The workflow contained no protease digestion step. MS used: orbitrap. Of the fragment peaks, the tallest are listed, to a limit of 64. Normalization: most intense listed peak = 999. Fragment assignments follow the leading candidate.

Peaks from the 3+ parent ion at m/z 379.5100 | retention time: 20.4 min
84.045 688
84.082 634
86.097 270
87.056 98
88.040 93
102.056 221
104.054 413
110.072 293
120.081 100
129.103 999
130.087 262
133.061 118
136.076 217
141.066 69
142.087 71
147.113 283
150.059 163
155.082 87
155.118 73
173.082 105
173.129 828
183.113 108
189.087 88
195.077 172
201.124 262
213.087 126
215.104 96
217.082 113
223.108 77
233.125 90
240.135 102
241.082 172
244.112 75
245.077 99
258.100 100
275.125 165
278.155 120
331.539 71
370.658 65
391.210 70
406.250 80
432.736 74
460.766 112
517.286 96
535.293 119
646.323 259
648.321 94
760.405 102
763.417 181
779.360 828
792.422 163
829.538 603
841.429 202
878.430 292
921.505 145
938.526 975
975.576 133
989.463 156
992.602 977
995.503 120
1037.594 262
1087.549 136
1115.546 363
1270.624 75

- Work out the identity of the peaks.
  150.059 y1 +M; 278.155 y2 +K; 406.250 y3 +K; 535.293 y4 +E; 779.360 y6 +DE; 878.430 y7 +V; 517.286 y4-H2O; 646.323 y5-H2O; 989.463 y8-H2O; 241.082 b2-H2O; 102.056 a1; 84.045 Imm-E-H2O; 84.082 Imm-K-NH3; 88.040 Imm-D; 104.054 Imm-M

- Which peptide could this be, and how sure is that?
  EEVDEEKKM
Match probability: 99%

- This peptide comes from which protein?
  Tyrosine-protein kinase BAZ1B (BAZ1B, Q9UIG0), residues 1131 to 1139.

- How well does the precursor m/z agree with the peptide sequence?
  Expected m/z 379.5095; deviation +1.3 ppm.

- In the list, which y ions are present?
  y1, y2, y3, y4, y6 and y7.